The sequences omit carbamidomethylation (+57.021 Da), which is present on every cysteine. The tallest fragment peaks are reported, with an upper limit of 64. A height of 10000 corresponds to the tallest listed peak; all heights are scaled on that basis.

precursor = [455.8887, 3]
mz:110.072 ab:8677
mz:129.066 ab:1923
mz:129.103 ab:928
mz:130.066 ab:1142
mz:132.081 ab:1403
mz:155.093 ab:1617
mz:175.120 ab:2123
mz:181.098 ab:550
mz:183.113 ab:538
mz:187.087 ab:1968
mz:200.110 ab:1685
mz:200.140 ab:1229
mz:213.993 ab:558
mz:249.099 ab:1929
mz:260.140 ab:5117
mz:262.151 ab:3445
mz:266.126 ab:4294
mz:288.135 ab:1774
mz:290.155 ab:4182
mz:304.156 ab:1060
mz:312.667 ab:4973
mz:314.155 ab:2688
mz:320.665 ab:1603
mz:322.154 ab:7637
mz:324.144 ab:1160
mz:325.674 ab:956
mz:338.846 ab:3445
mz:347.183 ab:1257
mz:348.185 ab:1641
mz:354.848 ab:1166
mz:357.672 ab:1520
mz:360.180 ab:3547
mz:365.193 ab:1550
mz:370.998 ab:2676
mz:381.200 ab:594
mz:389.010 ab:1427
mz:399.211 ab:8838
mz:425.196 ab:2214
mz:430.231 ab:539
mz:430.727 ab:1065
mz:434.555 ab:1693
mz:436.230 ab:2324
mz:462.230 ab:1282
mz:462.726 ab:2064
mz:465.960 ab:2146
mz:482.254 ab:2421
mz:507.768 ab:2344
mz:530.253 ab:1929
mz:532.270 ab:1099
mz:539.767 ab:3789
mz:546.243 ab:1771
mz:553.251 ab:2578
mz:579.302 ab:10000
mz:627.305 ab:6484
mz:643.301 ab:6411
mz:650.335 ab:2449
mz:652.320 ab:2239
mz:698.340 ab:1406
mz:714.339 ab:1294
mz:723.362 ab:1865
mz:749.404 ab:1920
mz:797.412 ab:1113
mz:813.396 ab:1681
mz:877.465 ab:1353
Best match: TWHQVAPM(ox)HSR [0.99]
Modified residues: oxidation on M8
Theoretical neutral mass: 1364.6408 Da
Mass error: +2.5 ppm
Intensity explained: 65%
From protein: Kelch-like protein 10 (KLHL10, Q6JEL2)
Measured neutral mass: 1364.644 Da
Fragment annotation: 175.120 [y1], 262.151 [y2], 399.211 [y3], 200.110 [y3^2], 546.243 [y4], 643.301 [y5], 322.154 [y5^2], 714.339 [y6], 357.672 [y6^2], 539.767 [y9^2], 360.180 [y9^3], 288.135 [b2], 425.196 [b3], 553.251 [b4], 652.320 [b5], 723.362 [b6], 381.200 [y3-18], 579.302 [y5-64], 290.155 [y5-64^2], 650.335 [y6-64], 325.674 [y6-64^2], 749.404 [y7-64], 877.465 [y8-64], 462.230 [y8-18^2], 462.726 [y8-17^2], 507.768 [y9-64^2], 260.140 [a2], 434.555 [parent-64^3], 266.126 [int(HQ)], 324.144 [int(WH)], 365.193 [int(HQV)], 436.230 [int(HQVA)], 110.072 [H immonium]

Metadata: Material from Homo sapiens was analysed. The protein sample was treated with trypsin for digestion. Fragmented using HCD.